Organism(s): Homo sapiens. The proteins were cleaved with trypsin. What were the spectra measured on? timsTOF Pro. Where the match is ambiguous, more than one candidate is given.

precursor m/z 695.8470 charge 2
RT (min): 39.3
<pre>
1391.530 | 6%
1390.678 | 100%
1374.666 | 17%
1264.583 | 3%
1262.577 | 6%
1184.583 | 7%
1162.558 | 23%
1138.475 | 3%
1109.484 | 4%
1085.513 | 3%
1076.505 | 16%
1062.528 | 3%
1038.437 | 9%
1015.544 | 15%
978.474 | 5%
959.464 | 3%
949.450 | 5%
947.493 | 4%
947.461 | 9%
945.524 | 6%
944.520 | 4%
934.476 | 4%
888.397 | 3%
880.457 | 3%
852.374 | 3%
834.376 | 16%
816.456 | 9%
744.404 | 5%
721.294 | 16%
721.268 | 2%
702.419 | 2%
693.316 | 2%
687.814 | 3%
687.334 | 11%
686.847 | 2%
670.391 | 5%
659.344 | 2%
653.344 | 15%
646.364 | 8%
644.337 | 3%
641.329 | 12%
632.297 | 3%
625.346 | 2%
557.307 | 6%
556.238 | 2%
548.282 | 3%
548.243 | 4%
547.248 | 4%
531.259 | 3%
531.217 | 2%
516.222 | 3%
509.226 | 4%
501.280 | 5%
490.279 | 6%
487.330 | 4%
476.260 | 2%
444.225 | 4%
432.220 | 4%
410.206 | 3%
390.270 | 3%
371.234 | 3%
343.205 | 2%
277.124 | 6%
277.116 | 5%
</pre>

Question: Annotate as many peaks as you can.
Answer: 432.220 [y3 +QER], 547.248 [y4 +D], 721.294 [y5 +C[Propionamide]], 834.376 [y6 +I], 947.461 [y7 +L], 1076.505 [y8 +E], 1262.577 [y9 +W], 444.225 [b3 +KWE], 557.307 [b4 +L], 670.391 [b5 +I], 959.464 [b7 +C[Propionamide]D], 687.334 [p-NH3²⁺], 1390.678 [p]

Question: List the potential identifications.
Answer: KWELIC[Propionamide]DQER
Estimated confidence: 0.99

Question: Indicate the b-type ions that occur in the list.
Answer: b3, b4, b5 and b7.

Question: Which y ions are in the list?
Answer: y3, y4, y5, y6, y7, y8 and y9.

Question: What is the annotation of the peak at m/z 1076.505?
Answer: For m/z 1076.505, the assignment is y8: the last 8 residues (ELICDQER), charge 1+.

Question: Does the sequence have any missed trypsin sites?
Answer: It contains 1, located after K1.